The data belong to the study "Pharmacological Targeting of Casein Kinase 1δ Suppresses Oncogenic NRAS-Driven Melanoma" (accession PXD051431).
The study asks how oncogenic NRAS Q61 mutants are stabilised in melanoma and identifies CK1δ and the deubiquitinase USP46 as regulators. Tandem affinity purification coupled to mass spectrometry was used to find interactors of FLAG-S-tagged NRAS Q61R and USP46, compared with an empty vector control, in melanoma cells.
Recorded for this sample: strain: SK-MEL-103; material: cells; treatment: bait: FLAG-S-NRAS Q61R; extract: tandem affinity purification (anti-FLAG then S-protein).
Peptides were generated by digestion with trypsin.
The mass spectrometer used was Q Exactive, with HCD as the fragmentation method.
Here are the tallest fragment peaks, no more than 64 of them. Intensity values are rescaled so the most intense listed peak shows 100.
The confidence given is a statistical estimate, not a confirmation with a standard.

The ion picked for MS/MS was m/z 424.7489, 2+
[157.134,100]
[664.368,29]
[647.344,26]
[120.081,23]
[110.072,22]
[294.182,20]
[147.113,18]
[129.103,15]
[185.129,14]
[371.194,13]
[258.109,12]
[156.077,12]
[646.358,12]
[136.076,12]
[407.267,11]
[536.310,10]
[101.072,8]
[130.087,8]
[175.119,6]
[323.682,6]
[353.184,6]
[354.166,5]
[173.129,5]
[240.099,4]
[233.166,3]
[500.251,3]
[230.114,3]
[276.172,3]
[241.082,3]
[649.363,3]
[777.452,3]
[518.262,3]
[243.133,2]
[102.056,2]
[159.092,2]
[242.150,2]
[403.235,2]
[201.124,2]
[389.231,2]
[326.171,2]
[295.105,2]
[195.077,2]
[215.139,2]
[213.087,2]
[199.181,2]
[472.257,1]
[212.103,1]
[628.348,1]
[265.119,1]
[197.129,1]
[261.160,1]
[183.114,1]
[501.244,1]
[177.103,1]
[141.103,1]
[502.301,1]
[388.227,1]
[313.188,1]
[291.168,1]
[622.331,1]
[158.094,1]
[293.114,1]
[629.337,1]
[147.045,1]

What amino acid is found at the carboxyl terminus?
The residue is lysine (K).

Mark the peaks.
147.113,y1 +K
294.182,y2 +F
407.267,y3 +L
536.310,y4 +E
664.368,y5 +Q
777.452,y6 +I
389.231,y6++
185.129,b2 +AI
313.188,b3 +Q
129.103,y1-H2O
130.087,y1-NH3
276.172,y2-H2O
646.358,y5-H2O
647.344,y5-NH3
323.682,y5-H2O++
157.134,a2
215.139,int(EL-CO)
230.114,int(QE-CO)
233.166,int(LF-CO)
240.099,int(QE-H2O)
242.150,int(IQ)
243.133,int(EL)
258.109,int(QE)
261.160,int(LF)
353.184,int(IQE-H2O)
371.194,int(IQE)
518.262,int(QELF)
101.072,immonium Q
102.056,immonium E
120.081,immonium F

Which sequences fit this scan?
- AIQELFK [almost certain]

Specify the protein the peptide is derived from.
Tubulin beta-3 chain (TUBB3, Q13509), residues 373 to 379; the same sequence is also encoded elsewhere (other genes: 7).

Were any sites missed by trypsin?
It has none.